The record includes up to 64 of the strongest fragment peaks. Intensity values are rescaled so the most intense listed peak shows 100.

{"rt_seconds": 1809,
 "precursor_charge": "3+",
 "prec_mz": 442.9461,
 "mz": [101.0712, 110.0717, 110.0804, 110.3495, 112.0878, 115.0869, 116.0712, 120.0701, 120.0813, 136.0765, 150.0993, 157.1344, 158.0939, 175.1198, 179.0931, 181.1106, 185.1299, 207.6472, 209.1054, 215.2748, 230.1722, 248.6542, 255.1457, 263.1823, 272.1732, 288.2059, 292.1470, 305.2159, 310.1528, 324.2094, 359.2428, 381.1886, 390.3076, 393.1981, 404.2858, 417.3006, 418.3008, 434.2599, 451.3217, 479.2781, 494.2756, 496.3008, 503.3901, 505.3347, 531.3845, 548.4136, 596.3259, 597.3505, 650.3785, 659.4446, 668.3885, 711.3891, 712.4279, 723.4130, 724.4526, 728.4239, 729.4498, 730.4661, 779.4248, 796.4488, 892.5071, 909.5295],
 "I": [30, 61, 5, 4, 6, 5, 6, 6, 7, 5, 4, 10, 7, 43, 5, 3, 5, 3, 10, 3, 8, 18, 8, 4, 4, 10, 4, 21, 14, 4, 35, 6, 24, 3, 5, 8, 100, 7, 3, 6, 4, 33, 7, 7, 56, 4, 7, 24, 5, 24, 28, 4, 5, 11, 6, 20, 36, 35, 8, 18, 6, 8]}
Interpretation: [TMTpro]-LLQATHAIR, 99%
Modifications: a TMTpro tag on the N-terminus
Elemental formula: C53[13C]7H104N16[15N]2O15
Mass error: +4.6 ppm
Source protein: D-glutamate cyclase, mitochondrial (Dglucy, Q8BH86)
Species: Mus musculus
Precursor neutral mass: 1325.816 Da
Matched peaks: imm Q (101.0712) | imm H (110.0717) | imm R-NH3 (112.0878) | internal AI-CO (157.1344) | y1-NH3 (158.0939) | y1 (175.1198) | internal HA-CO (181.1106) | internal AI (185.1299) | internal HA (209.1054) | y4++ (248.6542) | y2 (288.2059) | intact tag (305.2159) | internal ATH (310.1528) | y3 (359.2428) | internal ATHA (381.1886) | a1 (390.3076) | b1 (418.3008) | y4-NH3 (479.2781) | y4 (496.3008) | a2 (503.3901) | b2 (531.3845) | y5 (597.3505) | y6-H2O (650.3785) | b3 (659.4446) | y6 (668.3885) | y7-NH3 (779.4248) | y7 (796.4488) | y8-NH3 (892.5071) | y8 (909.5295)

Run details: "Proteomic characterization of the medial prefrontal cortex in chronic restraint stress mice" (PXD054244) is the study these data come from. The material is from Mus musculus. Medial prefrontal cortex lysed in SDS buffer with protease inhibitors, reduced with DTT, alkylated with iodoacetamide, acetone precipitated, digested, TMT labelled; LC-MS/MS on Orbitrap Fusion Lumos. Recorded for this sample: material: medial prefrontal cortex. Proteolysis was carried out with trypsin. Acquired on Orbitrap Fusion Lumos.